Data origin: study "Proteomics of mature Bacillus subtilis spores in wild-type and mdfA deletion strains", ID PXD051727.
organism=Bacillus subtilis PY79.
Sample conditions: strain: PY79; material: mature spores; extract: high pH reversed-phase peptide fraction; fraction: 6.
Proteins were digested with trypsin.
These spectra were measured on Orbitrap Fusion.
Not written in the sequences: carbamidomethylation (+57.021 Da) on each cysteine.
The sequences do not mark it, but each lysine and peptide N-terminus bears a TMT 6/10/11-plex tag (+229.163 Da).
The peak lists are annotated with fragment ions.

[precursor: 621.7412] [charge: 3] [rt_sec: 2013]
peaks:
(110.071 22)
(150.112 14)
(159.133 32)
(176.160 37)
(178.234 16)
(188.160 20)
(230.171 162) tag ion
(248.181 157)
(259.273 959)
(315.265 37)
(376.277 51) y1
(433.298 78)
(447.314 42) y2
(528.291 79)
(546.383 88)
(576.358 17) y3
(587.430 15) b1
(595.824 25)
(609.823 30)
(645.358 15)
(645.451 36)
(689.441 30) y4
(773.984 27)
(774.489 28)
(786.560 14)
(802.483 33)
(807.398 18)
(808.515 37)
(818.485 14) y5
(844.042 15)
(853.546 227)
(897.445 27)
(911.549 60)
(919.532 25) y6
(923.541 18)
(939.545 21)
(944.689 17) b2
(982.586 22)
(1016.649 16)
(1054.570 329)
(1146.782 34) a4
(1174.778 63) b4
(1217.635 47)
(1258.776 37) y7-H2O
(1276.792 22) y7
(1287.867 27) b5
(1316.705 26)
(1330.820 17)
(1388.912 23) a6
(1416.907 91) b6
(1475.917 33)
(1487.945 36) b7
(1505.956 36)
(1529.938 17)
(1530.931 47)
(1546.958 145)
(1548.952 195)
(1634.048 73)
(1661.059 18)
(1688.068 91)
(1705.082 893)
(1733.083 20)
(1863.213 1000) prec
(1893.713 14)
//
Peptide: KKTELEAK
Confidence: 0.90
Mods: only the fixed ones; Bond coverage: 7 of 7; Neutral mass: 1862.202 Da; Order not fixed by the main ion series: none